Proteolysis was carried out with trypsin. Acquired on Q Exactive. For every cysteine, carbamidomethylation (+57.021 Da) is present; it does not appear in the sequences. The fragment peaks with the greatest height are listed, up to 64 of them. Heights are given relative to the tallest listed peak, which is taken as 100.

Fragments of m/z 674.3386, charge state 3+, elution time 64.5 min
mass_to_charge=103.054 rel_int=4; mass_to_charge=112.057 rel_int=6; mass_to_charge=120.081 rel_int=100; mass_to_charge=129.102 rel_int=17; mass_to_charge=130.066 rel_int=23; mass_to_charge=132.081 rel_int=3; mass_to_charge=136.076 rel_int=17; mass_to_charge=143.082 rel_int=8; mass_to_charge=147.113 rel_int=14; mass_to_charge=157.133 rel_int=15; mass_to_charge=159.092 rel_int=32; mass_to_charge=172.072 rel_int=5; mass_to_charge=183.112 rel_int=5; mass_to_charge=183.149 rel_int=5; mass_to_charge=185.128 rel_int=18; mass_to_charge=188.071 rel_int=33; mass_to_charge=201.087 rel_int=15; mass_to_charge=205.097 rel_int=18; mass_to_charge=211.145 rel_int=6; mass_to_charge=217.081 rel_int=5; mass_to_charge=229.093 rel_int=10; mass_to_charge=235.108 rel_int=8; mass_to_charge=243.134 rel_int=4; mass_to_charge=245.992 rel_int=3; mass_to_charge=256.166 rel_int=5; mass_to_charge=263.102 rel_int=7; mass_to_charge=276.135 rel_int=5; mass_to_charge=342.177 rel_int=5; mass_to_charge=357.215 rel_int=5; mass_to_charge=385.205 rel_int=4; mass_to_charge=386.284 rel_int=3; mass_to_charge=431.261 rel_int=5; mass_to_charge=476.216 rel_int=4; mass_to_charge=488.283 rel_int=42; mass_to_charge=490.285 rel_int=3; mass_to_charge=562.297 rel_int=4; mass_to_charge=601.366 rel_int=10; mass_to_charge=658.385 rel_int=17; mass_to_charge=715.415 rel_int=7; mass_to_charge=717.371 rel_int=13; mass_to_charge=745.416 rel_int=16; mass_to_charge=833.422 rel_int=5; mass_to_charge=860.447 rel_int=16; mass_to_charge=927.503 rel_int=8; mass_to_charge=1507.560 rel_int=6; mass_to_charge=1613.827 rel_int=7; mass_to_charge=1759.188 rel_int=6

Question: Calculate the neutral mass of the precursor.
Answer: Evaluating 3 × (m/z − 1.00728) gives 2019.994 Da.

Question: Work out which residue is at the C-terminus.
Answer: Lysine (K).

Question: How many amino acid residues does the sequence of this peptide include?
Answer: It has 20 residues.

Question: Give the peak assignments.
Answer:
147.113: y1 +K
431.261: y4 +GNL
488.283: y5 +G
601.366: y6 +L
658.385: y7 +G
745.416: y8 +S
860.447: y9 +D
185.128: b2 +LA
256.166: b3 +A
385.205: b4 +E
129.102: y1-H2O
357.215: y3-NH3
157.133: a2
143.082: int. AA
172.072: int. GN
201.087: int. AE
217.081: int. TD
229.093: int. GGN
235.108: int. DF-CO
243.134: int. EL
263.102: int. DF
342.177: int. LGGN
120.081: immonium F
159.092: immonium W

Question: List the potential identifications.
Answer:
  LAAELGGWTDFDSGLGGNLK (0.99)

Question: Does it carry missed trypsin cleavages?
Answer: Zero.

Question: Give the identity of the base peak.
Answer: The peak at m/z 120.081 is immonium F: the immonium ion of phenylalanine.

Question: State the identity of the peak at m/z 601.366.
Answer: m/z 601.366 is y6: the last 6 residues (LGGNLK), charge 1+.

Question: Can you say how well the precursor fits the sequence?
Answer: The deviation from the calculated m/z of 674.3373 is +1.9 ppm.